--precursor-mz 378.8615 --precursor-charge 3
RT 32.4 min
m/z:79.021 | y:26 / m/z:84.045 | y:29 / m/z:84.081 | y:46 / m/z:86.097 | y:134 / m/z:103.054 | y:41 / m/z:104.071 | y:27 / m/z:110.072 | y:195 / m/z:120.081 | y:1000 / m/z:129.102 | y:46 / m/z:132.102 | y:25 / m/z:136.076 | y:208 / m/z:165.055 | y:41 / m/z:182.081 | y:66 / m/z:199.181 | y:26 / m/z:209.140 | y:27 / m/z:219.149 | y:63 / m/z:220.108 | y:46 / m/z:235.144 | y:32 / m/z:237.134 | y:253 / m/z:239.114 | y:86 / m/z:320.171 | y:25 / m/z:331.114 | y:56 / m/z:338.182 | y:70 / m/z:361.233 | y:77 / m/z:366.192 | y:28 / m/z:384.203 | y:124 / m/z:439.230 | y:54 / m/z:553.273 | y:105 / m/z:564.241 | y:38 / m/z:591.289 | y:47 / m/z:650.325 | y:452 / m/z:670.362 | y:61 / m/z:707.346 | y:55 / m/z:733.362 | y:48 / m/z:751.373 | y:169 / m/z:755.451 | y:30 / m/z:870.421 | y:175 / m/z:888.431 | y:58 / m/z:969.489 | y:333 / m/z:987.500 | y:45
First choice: FVHTPNRTY, 0.98
Modifications: none
Elemental formula: C52H75N15O14
Precursor mass error: +0.8 ppm
Source protein: 3-phosphoinositide-dependent protein kinase 1 (PDPK1, O15530)
Protein positions: 515-523
Protein's organism: Homo sapiens
Measured neutral mass: 1133.563 Da
Explained peaks: y1 +Y = 182.081 | y3 +RT = 439.230 | y4 +N = 553.273 | y5 +P = 650.325 | y6 +T = 751.373 | y7 +H = 888.431 | y8 +V = 987.500 | b3 +FVH = 384.203 | y6-H2O = 733.362 | y7-H2O = 870.421 | y8-H2O = 969.489 | b3-H2O = 366.192 | a2 = 219.149 | int(VH-CO) = 209.140 | int(VH) = 237.134 | int(HT) = 239.114 | int(VHT-H2O) = 320.171 | int(VHT) = 338.182 | imm(H) = 110.072 | imm(F) = 120.081 | imm(Y) = 136.076

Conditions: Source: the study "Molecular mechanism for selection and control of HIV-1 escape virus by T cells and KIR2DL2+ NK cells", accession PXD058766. Species listed for the study: Homo sapiens and Human immunodeficiency virus 1. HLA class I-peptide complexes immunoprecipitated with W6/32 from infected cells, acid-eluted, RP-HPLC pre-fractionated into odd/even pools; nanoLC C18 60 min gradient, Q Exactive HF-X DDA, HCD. Conditions of this sample: strain: CD4.221-C*12:02; material: B lymphoblastoid cells; treatment: HIV-1 NL4-3 PolV472A infection; genotype: virus Pol V472A mutant; time: 3 days post infection; extract: HLA class I peptides (W6/32 immunoprecipitation); fraction: even fraction pool. A protease was not used on the sample before the peptides were measured.